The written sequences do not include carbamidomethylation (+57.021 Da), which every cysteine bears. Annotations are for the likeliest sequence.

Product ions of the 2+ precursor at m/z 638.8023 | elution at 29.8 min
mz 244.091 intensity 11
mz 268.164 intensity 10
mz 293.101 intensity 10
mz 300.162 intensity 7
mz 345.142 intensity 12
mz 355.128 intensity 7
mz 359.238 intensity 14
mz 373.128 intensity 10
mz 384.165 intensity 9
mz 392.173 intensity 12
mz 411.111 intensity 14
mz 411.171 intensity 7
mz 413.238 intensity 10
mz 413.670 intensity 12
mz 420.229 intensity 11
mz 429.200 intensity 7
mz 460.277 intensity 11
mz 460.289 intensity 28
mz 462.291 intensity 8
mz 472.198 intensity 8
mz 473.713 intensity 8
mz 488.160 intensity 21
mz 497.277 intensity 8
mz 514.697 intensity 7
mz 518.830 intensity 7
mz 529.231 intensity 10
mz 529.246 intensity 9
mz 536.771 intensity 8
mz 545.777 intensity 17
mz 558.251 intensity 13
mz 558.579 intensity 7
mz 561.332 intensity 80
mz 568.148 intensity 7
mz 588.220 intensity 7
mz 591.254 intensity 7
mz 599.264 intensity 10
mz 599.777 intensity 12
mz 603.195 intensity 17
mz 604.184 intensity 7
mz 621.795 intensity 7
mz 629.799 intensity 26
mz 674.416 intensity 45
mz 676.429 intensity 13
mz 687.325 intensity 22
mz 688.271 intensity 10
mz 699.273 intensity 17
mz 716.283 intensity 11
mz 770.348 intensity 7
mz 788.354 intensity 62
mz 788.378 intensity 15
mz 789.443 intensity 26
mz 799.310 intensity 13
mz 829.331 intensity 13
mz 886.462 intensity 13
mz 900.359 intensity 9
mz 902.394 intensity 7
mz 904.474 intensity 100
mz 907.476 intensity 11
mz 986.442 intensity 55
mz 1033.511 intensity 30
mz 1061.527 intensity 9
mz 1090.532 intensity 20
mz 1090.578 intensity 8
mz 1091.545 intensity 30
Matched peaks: 359.238: y3 +LAR, 460.289: y4 +T, 561.332: y5 +T, 674.416: y6 +L, 789.443: y7 +D, 904.474: y8 +D, 1033.511: y9 +E, 1090.532: y10 +G, 244.091: b3 +DAG, 488.160: b5 +ED, 886.462: y8-18, 536.771: y10-18^2+, 355.128: b4-18, 799.310: b8-18, 900.359: b9-18, 629.799: precursor-18^2+
Candidates:
* DAGEDDLTTLAR (confidence 99%)
Calculated mass: 1275.5943 Da
Precursor error: -3.3 ppm
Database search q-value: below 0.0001
Protein match: Phosphohydrolase, MutT/nudix family (CCNA_01408, A0A0H3C7V2)
Location: 38-49
Protein's organism: Caulobacter vibrioides
Precursor neutral mass: 1275.590 Da
Order not shown by the fragments: D1-A2, L10-R12

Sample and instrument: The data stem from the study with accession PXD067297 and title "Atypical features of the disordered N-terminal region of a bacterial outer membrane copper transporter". The specimen is from Caulobacter vibrioides NA1000. Experimental condition: strain: NA1000; medium: PYE. Peptides were produced with trypsin as the protease. The peptides were measured on timsTOF Pro.